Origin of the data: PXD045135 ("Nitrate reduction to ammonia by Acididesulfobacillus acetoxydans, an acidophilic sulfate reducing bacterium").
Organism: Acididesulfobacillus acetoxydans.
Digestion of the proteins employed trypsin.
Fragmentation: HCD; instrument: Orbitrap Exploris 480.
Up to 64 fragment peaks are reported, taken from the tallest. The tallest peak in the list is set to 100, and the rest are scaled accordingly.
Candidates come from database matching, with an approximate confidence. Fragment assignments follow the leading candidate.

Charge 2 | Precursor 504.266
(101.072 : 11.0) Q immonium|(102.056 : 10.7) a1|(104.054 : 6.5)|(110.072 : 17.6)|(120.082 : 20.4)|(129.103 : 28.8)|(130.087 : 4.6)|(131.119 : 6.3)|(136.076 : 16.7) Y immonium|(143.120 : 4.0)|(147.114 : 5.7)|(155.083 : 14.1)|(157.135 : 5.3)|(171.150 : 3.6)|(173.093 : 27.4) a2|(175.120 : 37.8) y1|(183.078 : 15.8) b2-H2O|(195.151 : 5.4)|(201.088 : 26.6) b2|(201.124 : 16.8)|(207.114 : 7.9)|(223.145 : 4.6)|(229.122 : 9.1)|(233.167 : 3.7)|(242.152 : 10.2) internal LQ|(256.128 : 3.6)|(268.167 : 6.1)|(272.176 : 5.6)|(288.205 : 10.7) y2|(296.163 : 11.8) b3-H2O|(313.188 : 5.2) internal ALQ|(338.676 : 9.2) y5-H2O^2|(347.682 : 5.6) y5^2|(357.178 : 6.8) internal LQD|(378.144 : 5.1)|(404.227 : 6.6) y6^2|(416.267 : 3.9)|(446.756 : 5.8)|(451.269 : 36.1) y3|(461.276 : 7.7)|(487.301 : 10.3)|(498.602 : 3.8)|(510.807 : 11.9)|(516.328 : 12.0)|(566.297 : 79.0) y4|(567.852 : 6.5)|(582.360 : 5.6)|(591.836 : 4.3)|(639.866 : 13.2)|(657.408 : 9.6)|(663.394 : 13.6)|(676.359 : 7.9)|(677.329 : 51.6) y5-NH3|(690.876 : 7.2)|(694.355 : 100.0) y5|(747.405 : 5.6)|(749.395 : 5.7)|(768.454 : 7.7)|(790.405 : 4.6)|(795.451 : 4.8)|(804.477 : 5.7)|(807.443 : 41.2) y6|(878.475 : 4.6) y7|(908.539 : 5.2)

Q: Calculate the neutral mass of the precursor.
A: Applying (m/z − 1.00728) × 2 yields 1006.517 Da.

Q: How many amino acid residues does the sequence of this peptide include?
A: Length: 8 residues.

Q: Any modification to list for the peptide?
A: None to report.

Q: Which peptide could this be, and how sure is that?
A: {"EALQDYLR": "firm"}

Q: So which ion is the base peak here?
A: Ion: y5. m/z: 694.355. Corresponds to the last 5 residues (QDYLR), charge 1+.

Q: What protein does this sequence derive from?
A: Late competence development protein ComFB (DEACI_1335, A0A8S0W2U2), residues 14 to 21.

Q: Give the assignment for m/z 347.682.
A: The peak at m/z 347.682 comes from y5^2, that is, the last 5 residues (QDYLR), charge 2+.

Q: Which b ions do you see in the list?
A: b2.